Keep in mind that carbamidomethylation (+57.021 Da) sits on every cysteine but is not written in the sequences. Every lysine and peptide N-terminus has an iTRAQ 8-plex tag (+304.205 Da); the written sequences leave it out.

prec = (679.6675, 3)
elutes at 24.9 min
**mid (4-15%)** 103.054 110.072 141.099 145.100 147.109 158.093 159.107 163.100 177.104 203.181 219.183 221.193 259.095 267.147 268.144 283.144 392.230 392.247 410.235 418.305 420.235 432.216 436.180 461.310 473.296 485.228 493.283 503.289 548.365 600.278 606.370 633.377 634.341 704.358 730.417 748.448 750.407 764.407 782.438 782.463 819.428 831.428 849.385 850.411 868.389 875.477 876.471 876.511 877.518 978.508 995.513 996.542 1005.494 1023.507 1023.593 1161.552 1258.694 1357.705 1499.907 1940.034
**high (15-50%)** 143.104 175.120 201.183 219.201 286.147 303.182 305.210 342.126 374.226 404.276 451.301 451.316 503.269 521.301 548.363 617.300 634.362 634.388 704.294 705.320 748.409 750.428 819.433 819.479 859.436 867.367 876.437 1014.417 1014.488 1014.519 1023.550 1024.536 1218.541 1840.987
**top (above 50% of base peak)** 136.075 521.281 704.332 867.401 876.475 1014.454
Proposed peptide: SEINAGFFYSNAEQR [99%]
PTMs: only the fixed ones | Calculated mass: 2035.9906 Da | Precursor error: -4.9 ppm | Matched intensity: 40% | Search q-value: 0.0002 | Source protein: T-complex protein 1 subunit zeta (Ahy_A04g017088, A0A445D9Y2) | Protein positions: 245-259 | Species: Arachis hypogaea | Precursor neutral mass: 2035.981 Da | Residues the ladder does not order: N11-A12
Peak assignments: {"704.332": "y6", "867.401": "y7", "1014.454": "y8", "521.281": "b2", "136.075": "imm. Y", "748.409": "b4", "634.362": "b3", "617.300": "y5", "175.120": "y1", "303.182": "y2", "305.210": "cleaved tag", "1023.550": "b7", "503.269": "b2-H2O", "1218.541": "y10", "286.147": "y2-NH3", "859.436": "b6-NH3", "1161.552": "y9", "606.370": "a3", "432.216": "y3", "493.283": "a2", "876.471": "b6", "392.247": "b1", "158.093": "y1-NH3", "730.417": "b4-H2O", "436.180": "int. YSNA", "849.385": "y7-H2O", "600.278": "y5-NH3"}

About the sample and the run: Organism: Arachis hypogaea. Sample conditions: run type: fraction series; material: shell; extract: high-pH reversed-phase peptide fraction; itraq channels: mixed treatment conditions. The digesting enzyme was trypsin. The spectra were recorded on TripleTOF 5600.